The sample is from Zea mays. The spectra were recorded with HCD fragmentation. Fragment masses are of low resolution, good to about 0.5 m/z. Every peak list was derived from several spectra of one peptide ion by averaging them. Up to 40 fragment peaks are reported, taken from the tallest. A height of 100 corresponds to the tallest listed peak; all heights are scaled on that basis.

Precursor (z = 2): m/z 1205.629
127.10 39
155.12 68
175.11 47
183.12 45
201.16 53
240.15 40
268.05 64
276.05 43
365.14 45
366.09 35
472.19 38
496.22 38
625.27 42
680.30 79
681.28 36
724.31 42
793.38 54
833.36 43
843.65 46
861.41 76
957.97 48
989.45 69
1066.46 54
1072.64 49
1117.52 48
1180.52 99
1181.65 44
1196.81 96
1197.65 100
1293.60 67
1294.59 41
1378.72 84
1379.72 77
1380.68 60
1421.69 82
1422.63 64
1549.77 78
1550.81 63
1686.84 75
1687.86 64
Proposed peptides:
- GPILDEVHQQINSW[Oxidation]IFQITR | firm, 99%
PTMs: oxidation on W14; Theoretical neutral mass: 2409.2441 Da; Intensity explained: 66%; Bond coverage: 12 of 19; Order not fixed by the main ion series: G1-P2, L4-D5, S13-I18
Labelled peaks: 127.10: a2 | 155.12: b2 | 175.11: y1 | 240.15: a3 | 268.05: b3 | 276.05: y2 | 496.22: b5 | 625.27: b6 | 724.31: b7 | 833.36: a8 | 861.41: b8 | 957.97: y15^2 | 989.45: b9 | 1066.46: y8 | 1117.52: b10 | 1180.52: y9 | 1181.65: y9 13C | 1196.81: precursor-18^2 | 1293.60: y10 | 1294.59: y10 13C | 1421.69: y11 | 1422.63: y11 13C | 1549.77: y12 | 1550.81: y12 13C | 1686.84: y13 | 1687.86: y13 13C